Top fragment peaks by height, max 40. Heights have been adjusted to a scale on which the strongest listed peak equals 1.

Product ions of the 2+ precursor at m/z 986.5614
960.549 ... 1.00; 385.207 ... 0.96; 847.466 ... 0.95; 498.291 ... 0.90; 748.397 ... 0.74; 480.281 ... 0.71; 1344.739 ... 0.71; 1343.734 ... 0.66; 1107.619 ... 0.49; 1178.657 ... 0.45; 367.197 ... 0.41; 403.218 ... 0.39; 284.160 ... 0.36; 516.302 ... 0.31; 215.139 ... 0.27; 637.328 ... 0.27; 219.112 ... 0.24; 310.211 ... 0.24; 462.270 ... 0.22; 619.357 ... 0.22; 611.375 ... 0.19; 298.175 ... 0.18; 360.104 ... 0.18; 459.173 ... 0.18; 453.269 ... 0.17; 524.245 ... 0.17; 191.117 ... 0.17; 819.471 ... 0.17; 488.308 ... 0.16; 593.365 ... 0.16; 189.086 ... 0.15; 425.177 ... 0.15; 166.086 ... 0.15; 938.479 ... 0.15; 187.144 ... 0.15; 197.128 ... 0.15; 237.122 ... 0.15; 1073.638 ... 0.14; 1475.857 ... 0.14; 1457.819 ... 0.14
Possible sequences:
- STLTLIPLLGTHEVIFAF (90%)
Modified residues: none; Formula: C95H150N20O25; Share of listed intensity explained: 43%; Neutral mass: 1971.108 Da; Specificity: one end was not made by the enzyme; Residues whose order the peaks leave open: S1-T2, L3-T4, P7-V14, I15-F16
Ion assignments: 166.086 y1, 237.122 y2, 1343.734 y12, 189.086 b2, 403.218 b4, 516.302 b5, 1475.857 b14, 219.112 y2-H2O, 284.160 b3-H2O, 385.207 b4-H2O, 498.291 b5-H2O, 611.375 b6-H2O, 488.308 a5, 425.177 int(GTHE), 619.357 int(PLLGTH), 1344.739 y12 isotope

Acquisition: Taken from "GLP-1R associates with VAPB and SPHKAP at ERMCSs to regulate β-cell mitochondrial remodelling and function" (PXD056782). The biological source of the sample is Rattus norvegicus. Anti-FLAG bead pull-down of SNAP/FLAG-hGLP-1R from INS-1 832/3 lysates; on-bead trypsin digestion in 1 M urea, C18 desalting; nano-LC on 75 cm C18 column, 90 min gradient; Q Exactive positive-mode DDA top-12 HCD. Digested with trypsin. Fragmentation by HCD; spectra measured on Q Exactive.